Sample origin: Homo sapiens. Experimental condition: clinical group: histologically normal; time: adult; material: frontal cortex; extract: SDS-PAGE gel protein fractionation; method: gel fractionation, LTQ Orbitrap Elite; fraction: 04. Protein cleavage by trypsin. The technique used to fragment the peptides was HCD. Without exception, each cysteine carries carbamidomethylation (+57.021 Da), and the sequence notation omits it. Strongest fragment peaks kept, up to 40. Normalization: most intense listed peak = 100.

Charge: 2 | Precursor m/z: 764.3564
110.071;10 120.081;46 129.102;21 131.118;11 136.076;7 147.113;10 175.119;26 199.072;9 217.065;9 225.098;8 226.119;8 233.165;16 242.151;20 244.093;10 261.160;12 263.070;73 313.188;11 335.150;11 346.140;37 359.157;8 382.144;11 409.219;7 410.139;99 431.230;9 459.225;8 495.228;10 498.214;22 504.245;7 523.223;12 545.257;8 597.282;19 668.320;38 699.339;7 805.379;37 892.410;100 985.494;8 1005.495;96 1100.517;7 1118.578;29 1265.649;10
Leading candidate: M(+15.99)DFILSHAVYCR
Assignment confidence: high
Not ruled out: none close
Chemical formula: C67H102N18O19S2 | Calculated monoisotopic mass: 1526.7010 Da | Share of listed intensity explained: 83% | Bonds covered: 10 of 11 | Protein's organism: Homo sapiens | Neutral mass: 1526.698 Da | Residues whose order the peaks leave open: M1-D2
Peak labels:
110.071;10 [H immonium] 120.081;46 [F immonium] 129.102;21 [?] 131.118;11 [?] 136.076;7 [Y immonium] 147.113;10 [?] 175.119;26 [y1] 199.072;9 [b2-CH4SO] 217.065;9 [?] 225.098;8 [internal-SH] 226.119;8 [?] 233.165;16 [internal-FI-CO] 242.151;20 [?] 244.093;10 [?] 261.160;12 [internal-FI] 263.070;73 [b2] 313.188;11 [?] 335.150;11 [y2] 346.140;37 [b3-CH4SO] 359.157;8 [?] 382.144;11 [a3] 409.219;7 [internal-LSHA] 410.139;99 [b3] 431.230;9 [?] 459.225;8 [b4-CH4SO] 495.228;10 [a4] 498.214;22 [y3] 504.245;7 [?] 523.223;12 [b4] 545.257;8 [?] 597.282;19 [y4] 668.320;38 [y5] 699.339;7 [?] 805.379;37 [y6] 892.410;100 [y7] 985.494;8 [?] 1005.495;96 [y8] 1100.517;7 [?] 1118.578;29 [y9] 1265.649;10 [y10]